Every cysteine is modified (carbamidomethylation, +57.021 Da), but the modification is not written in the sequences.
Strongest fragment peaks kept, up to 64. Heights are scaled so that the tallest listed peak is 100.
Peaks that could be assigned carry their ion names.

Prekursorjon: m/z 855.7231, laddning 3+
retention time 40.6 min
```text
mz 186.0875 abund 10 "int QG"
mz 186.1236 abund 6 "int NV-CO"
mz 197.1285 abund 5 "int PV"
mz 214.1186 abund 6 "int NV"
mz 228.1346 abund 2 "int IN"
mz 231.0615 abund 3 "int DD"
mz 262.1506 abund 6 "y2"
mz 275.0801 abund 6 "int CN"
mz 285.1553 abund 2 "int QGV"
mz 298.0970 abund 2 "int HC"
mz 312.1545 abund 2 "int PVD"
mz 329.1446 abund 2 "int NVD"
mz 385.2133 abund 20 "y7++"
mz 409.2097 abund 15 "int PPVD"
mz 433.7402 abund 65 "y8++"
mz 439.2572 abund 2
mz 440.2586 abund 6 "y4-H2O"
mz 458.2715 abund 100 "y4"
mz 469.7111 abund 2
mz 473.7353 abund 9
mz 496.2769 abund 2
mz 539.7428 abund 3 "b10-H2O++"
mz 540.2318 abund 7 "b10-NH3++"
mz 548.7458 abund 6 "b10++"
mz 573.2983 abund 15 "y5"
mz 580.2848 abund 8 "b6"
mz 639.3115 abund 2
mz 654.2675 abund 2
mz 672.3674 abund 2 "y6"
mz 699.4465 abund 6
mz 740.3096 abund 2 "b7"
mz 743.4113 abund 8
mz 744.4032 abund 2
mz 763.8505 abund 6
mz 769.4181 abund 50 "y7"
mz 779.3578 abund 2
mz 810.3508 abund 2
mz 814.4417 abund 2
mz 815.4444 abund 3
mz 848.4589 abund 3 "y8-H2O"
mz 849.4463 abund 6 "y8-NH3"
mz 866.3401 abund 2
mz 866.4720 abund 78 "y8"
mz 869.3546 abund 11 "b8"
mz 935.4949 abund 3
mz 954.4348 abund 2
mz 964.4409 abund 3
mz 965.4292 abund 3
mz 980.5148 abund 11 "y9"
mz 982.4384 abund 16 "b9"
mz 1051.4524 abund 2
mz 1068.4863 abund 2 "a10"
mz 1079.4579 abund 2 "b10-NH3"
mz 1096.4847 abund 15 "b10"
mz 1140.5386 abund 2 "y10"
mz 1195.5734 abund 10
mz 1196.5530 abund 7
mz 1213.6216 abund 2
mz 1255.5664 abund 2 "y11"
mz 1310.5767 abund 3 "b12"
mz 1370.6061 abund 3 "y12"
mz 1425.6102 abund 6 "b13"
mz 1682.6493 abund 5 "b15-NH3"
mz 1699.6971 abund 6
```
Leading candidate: GTQGVHCEINVDDCNPPVDPVSR [firm, 99%]
PTMs: only the fixed ones; Molecular formula: C104H165N33O39S2; Theoretical neutral mass: 2564.1384 Da; Matched intensity: 85%; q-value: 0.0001; Protein match: Neurogenic locus notch homolog protein 1 (NOTCH1, P46531); Location: 1212-1234; Protein's organism: Homo sapiens; Observed mass: 2564.147 Da

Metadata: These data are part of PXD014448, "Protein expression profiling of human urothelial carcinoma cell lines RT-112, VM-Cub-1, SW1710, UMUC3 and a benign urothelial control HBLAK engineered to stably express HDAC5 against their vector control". Origin (species): Homo sapiens. Protease used: trypsin. Fragmentation was carried out by HCD, with Q Exactive as the instrument.